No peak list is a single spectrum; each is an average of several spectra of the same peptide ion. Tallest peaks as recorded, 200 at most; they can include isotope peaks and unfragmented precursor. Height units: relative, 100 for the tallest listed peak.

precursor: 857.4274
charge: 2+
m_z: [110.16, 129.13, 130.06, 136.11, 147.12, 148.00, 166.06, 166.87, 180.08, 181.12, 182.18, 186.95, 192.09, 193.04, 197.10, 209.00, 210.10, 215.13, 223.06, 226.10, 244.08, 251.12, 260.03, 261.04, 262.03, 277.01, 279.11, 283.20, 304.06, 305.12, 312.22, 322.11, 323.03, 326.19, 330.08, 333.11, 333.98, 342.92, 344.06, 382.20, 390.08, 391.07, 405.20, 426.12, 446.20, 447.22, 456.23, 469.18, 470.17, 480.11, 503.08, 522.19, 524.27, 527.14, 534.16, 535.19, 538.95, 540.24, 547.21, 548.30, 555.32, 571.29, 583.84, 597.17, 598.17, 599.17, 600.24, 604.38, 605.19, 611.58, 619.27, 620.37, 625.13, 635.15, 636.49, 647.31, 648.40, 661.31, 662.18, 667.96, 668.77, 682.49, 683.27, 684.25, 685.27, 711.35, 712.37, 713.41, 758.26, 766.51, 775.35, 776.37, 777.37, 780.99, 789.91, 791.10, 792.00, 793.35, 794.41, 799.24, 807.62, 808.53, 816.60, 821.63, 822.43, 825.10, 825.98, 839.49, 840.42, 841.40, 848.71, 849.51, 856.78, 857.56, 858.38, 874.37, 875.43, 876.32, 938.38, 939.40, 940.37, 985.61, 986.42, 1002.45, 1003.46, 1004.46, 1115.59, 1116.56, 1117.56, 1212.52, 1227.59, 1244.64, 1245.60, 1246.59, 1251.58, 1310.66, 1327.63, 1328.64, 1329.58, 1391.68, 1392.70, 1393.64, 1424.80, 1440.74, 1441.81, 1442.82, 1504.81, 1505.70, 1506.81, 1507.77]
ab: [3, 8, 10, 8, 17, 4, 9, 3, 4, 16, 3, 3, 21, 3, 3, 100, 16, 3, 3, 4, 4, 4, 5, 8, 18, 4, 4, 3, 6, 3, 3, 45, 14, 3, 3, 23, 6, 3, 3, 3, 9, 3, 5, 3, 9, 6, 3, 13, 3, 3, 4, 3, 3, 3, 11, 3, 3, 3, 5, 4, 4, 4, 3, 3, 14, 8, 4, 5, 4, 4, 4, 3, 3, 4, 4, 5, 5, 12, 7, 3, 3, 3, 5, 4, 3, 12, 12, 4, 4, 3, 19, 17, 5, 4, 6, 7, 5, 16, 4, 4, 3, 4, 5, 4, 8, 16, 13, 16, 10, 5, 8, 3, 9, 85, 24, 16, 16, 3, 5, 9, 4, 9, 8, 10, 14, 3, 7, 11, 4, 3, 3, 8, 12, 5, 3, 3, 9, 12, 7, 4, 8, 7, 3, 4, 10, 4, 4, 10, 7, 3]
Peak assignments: 147.12 -> y1 +K, 262.03 -> y2 +D, 333.11 -> y3 +A, 446.20 -> y4 +I, 547.21 -> y5 +T, 604.38 -> y6 +G, 661.31 -> y7 +G, 776.37 -> y8 +N(deam), 875.43 -> y9 +V, 1003.46 -> y10 +Q, 1116.56 -> y11 +I, 1245.60 -> y12 +E, 1392.70 -> y13 +M(ox), 1505.70 -> y14 +L, 209.00 -> b2 +AH, 322.11 -> b3 +L, 469.18 -> b4 +M(ox), 598.17 -> b5 +E, 711.35 -> b6 +I, 839.49 -> b7 +Q, 938.38 -> b8 +V, 129.13 -> y1-H2O, 130.06 -> y1-NH3, 244.08 -> y2-H2O, 1227.59 -> y12-H2O, 192.09 -> b2-NH3, 304.06 -> b3-H2O, 822.43 -> b7-NH3, 1251.58 -> b12-NH3, 181.12 -> a2, 683.27 -> a6, 470.17 -> b4 M+1, 662.18 -> y7 M+1, 777.37 -> y8 M+1, 840.42 -> b7 M+1, 876.32 -> y9 M+1, 1004.46 -> y10 M+1, 1117.56 -> y11 M+1, 1246.59 -> y12 M+1, 1393.64 -> y13 M+1, 1506.81 -> y14 M+1
Match: AHLM(ox)EIQVN(deam)GGTIADK
Reliability: very likely
Runners-up: AHLM(ox)EIQ(deam)VNGGTIADK - long shot
Modified residues: oxidation on M4 and deamidation on N9
Formula: C72H120N20O26S
Residues whose order the peaks leave open: A1-H2

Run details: The specimen is from Zea mays. Fragmentation mode: HCD. Low-resolution MS/MS; allow 0.5 m/z on fragment masses.